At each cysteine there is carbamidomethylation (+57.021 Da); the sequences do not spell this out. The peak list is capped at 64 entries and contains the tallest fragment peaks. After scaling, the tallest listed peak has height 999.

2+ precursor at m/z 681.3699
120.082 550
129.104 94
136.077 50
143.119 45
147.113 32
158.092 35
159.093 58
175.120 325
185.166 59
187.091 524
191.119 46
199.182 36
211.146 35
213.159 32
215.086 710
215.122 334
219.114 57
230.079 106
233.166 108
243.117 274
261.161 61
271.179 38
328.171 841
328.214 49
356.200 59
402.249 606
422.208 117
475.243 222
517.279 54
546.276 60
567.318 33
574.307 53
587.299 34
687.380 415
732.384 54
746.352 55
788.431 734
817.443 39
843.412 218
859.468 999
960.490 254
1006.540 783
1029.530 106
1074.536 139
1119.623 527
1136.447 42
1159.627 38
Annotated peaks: no ion series assigned
ID: no reliable match

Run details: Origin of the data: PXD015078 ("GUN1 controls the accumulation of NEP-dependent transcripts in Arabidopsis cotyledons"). Sample source (organism): Arabidopsis thaliana. enzyme=trypsin. Which instrument? Q Exactive.